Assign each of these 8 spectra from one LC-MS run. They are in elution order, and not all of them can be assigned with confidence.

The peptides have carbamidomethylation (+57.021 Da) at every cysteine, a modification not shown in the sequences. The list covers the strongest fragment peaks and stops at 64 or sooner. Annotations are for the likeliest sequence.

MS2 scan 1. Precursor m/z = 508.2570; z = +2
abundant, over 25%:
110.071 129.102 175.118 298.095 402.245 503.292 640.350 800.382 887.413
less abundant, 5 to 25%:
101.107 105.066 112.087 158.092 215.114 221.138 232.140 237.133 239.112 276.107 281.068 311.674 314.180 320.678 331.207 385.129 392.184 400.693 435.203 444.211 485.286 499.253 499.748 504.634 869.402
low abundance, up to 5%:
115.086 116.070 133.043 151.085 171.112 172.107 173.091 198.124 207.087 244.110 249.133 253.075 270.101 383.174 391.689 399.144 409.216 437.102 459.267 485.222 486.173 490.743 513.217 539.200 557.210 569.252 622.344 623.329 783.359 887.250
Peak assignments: y(1) (175.118) | y(2) (232.140) | y(3) (331.207) | y(4) (402.245) | y(5) (503.292) | y(6) (640.350) | y(6)++ (320.678) | y(7) (800.382) | y(7)++ (400.693) | y(8) (887.413) | y(8)++ (444.211) | b(4) (513.217) | y(1)-NH3 (158.092) | y(2)-NH3 (215.114) | y(3)-NH3 (314.180) | y(5)-H2O (485.286) | y(6)-H2O (622.344) | y(6)-NH3 (623.329) | y(6)-H2O++ (311.674) | y(7)-NH3 (783.359) | y(7)-H2O++ (391.689) | y(7)-NH3++ (392.184) | y(8)-H2O (869.402) | y(8)-H2O++ (435.203) | b(2)-H2O (198.124) | a(1) (101.107) | parent-H2O++ (499.253) | parent-NH3++ (499.748) | int AV (171.112) | int TA (173.091) | int HT (239.112) | int CH-CO (270.101) | int CH (298.095) | int SCH (385.129) | int CHT (399.144) | int HTAV (409.216) | int SCHT (486.173) | imm. H (110.071) | imm. R-NH3 (112.087) | imm. C(cam) (133.043)
Rank 1: KSCHTAVGR [95%]
Observed mass: 1014.499 Da

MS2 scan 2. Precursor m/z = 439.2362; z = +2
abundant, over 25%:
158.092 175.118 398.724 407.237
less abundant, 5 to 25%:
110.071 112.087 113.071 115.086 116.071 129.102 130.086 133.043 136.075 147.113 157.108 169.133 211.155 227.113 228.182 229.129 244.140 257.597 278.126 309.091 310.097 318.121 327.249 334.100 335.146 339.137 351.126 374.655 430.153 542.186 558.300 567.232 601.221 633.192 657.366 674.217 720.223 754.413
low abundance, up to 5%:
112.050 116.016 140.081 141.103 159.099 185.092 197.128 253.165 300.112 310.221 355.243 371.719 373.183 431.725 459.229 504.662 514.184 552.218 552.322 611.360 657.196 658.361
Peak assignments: y(1) (175.118) | b(3) (355.243) | y(1)-H2O (157.108) | y(1)-NH3 (158.092) | y(2)-H2O (244.140) | y(4)-CH4SO (459.229) | y(5)-CH4SO (558.300) | y(6)-CH4SO (657.366) | b(5)-CH4SO (552.322) | a(2) (228.182) | a(3) (327.249) | parent-CH4SO++ (407.237) | imm. R-NH3 (112.087)
Rank 1: RVVM[Oxidation]NSR [40%]
Observed mass: 876.458 Da

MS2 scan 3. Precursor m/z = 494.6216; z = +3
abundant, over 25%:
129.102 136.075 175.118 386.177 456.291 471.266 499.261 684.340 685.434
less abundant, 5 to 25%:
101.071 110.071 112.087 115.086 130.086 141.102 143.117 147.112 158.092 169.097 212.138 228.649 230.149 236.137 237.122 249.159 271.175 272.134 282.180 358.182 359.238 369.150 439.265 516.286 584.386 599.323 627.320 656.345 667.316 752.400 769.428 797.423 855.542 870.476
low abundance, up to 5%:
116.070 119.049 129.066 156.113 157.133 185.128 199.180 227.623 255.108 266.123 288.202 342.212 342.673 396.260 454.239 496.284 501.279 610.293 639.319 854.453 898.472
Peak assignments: -
Rank 1: not identified
Observed mass: 1480.843 Da

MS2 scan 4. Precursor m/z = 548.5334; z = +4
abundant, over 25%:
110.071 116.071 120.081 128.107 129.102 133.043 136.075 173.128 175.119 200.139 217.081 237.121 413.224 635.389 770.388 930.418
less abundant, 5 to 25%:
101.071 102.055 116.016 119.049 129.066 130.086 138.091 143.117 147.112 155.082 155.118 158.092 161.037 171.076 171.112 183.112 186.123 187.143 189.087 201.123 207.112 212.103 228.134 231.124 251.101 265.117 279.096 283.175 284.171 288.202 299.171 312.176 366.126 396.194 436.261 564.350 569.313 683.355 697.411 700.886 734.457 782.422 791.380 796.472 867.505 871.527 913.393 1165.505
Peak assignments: y(1) (175.119) | y(2) (288.202) | y(4) (564.350) | y(5) (635.389) | y(6) (734.457) | y(7) (871.527) | y(7)++ (436.261) | y(13)++ (700.886) | y(14)++ (782.422) | b(2) (217.081) | y(1)-NH3 (158.092) | a(2) (189.087) | int PGK (283.175) | imm. E (102.055) | imm. H (110.071) | imm. Y (136.075)
Rank 1: TDEPGKYTADGGKHVAYIIR [90%]
Observed mass: 2190.104 Da
Probable second peptide in the scan: VTYDSFCSNGVTHR, 3+, precursor 548.25. Ions: b(2) (201.123) | y(2) (312.176) | y(3) (413.224) | y(5) (569.313) | y(6) (683.355) | y(7) (770.388) | y(8) (930.418)

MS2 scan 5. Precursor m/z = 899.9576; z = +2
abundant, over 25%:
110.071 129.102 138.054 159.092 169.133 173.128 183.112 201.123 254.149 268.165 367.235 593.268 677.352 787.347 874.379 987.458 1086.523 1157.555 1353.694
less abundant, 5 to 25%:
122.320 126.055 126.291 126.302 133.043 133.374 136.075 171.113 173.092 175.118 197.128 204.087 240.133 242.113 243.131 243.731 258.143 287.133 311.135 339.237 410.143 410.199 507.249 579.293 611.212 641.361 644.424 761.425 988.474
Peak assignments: y(5) (593.268) | y(7) (787.347) | y(8) (874.379) | y(9) (987.458) | y(10) (1086.523) | y(11) (1157.555) | y(11)++ (579.293) | y(13) (1353.694) | y(13)++ (677.352) | b(2) (201.123) | y(1)-H2O (129.102) | y(2)-NH3 (258.143) | b(2)-H2O (183.112) | b(3)-H2O (254.149) | a(2) (173.128) | int PV-CO (169.133) | int VA (171.113) | int TA (173.092) | int PV (197.128) | int PVA (268.165) | int PVAV (367.235) | imm. H (110.071) | imm. C(cam) (133.043)
Rank 1: VTASSPVAVLSGHSCAQK [90%]
Observed mass: 1797.901 Da

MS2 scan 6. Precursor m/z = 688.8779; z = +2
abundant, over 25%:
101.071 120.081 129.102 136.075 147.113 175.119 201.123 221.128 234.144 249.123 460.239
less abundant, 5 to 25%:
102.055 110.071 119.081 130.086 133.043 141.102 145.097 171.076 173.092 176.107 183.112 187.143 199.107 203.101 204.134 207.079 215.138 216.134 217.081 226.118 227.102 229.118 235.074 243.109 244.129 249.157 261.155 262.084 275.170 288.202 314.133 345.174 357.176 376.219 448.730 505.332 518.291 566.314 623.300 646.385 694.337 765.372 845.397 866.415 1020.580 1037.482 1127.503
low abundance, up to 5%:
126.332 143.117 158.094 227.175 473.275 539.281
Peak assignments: y(1) (147.113) | y(2) (261.155) | y(4) (518.291) | y(5) (646.385) | y(8) (1020.580) | b(2) (229.118) | b(3) (357.176) | y(1)-H2O (129.102) | y(1)-NH3 (130.086) | y(2)-NH3 (244.129) | y(9)-NH3++ (566.314) | a(2) (201.123) | imm. Q (101.071) | imm. E (102.055) | imm. F (120.081)
Rank 1: DLQNFLKKENK [99%]
Observed mass: 1375.741 Da
Probable second peptide in the scan: TFTCTAAYPESK, 2+, precursor 688.31. Ions: y(2) (234.144) | b(2) (249.123) | y(4) (460.239) | y(5) (623.300) | y(6) (694.337) | y(7) (765.372) | y(10) (1127.503)

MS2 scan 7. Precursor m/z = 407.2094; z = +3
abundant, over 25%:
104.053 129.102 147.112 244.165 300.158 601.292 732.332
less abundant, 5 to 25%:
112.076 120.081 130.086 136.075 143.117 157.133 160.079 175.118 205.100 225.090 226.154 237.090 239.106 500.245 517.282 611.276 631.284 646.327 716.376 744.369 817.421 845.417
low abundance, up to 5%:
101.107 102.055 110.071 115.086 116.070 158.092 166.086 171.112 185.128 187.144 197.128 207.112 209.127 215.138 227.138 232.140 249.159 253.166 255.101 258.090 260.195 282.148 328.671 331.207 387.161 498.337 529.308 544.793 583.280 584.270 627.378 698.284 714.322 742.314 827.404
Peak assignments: y(1) (147.112) | y(2) (244.165) | y(9)++ (544.793) | b(6) (732.332) | y(1)-H2O (129.102) | y(1)-NH3 (130.086) | y(2)-H2O (226.154) | y(2)-NH3 (227.138) | b(6)-H2O (714.322) | a(2) (205.100) | int RDD (387.161) | int LRDD (500.245) | imm. K (101.107) | imm. M (104.053)
Rank 1: MTLRDDMIPK [90%]
Observed mass: 1218.606 Da

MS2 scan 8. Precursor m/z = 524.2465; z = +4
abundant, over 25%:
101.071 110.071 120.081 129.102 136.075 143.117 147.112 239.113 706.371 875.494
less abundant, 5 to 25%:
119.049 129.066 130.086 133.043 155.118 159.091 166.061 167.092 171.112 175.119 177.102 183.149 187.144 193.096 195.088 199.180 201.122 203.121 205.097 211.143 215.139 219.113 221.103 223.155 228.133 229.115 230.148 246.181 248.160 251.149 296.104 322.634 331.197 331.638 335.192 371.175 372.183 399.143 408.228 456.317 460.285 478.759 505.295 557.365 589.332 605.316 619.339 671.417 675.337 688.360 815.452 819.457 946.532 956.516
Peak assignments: y(1) (147.112) | y(2) (248.160) | y(3) (335.192) | y(5) (505.295) | y(7) (619.339) | y(8) (706.371) | y(9) (819.457) | y(10) (956.516) | y(10)++ (478.759) | b(2) (129.066) | y(1)-H2O (129.102) | y(1)-NH3 (130.086) | y(2)-H2O (230.148) | y(8)-H2O (688.360) | a(2) (101.071) | int GL-CO (143.117) | int GL (171.112) | int LS (201.122) | int TH-H2O (221.103) | int IH-CO (223.155) | int GGL (228.133) | int TH (239.113) | int IH (251.149) | int THC (399.143) | imm. H (110.071) | imm. C(cam) (133.043) | imm. Y (136.075)
Rank 1: GATHCYDGYIHLSGGGLSTK [90%]
Observed mass: 2092.957 Da

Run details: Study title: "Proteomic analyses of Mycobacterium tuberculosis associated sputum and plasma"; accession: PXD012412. The study covers Mycobacterium tuberculosis and Homo sapiens. Experimental condition: extract: FASP tryptic digest. Proteolytic enzyme: trypsin. Data were collected with HCD fragmentation on Q Exactive.